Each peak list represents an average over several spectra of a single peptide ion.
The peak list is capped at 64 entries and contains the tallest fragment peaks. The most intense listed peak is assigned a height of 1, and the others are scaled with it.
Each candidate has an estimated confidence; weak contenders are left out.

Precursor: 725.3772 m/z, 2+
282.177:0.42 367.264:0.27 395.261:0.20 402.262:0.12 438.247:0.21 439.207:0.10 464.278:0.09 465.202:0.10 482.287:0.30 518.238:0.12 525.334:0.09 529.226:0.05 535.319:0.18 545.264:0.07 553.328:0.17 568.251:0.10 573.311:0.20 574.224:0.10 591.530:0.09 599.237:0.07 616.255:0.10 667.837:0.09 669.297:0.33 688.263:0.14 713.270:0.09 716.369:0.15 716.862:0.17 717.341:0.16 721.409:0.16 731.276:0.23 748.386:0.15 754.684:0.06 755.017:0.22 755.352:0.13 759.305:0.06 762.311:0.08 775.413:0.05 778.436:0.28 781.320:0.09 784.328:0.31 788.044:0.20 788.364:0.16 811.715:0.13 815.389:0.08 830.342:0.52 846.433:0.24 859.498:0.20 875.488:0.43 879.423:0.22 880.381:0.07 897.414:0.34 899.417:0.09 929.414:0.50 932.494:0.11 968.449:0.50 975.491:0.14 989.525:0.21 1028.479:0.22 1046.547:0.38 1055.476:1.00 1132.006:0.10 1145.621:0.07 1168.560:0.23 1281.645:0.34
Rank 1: PALLSALDTEYEK
Est. probability: 0.99
Formula: C65H104N14O23
Share of listed intensity explained: 43%
Backbone bonds with an ion: 9 of 12
Peak identities:
282.177:0.42[b3] 367.264:0.27[a4] 395.261:0.20[b4] 402.262:0.12[n/a] 438.247:0.21[n/a] 439.207:0.10[y3] 464.278:0.09[b5-18] 465.202:0.10[n/a] 482.287:0.30[b5] 518.238:0.12[n/a] 525.334:0.09[a6] 529.226:0.05[n/a] 535.319:0.18[b6-18] 545.264:0.07[n/a] 553.328:0.17[b6] 568.251:0.10[y4] 573.311:0.20[n/a] 574.224:0.10[n/a] 591.530:0.09[n/a] 599.237:0.07[n/a] 616.255:0.10[n/a] 667.837:0.09[y12-18^2+] 669.297:0.33[y5] 688.263:0.14[n/a] 713.270:0.09[n/a] 716.369:0.15[p-18^2+] 716.862:0.17[p-17^2+] 717.341:0.16[n/a] 721.409:0.16[n/a] 731.276:0.23[n/a] 748.386:0.15[n/a] 754.684:0.06[n/a] 755.017:0.22[n/a] 755.352:0.13[n/a] 759.305:0.06[n/a] 762.311:0.08[n/a] 775.413:0.05[n/a] 778.436:0.28[n/a] 781.320:0.09[n/a] 784.328:0.31[y6] 788.044:0.20[n/a] 788.364:0.16[n/a] 811.715:0.13[n/a] 815.389:0.08[n/a] 830.342:0.52[n/a] 846.433:0.24[n/a] 859.498:0.20[n/a] 875.488:0.43[n/a] 879.423:0.22[n/a] 880.381:0.07[y7-17] 897.414:0.34[y7] 899.417:0.09[n/a] 929.414:0.50[n/a] 932.494:0.11[n/a] 968.449:0.50[y8] 975.491:0.14[n/a] 989.525:0.21[n/a] 1028.479:0.22[n/a] 1046.547:0.38[n/a] 1055.476:1.00[y9] 1132.006:0.10[n/a] 1145.621:0.07[n/a] 1168.560:0.23[y10] 1281.645:0.34[y11]

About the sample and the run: The sample was taken from Zea mays. Fragmented by CID.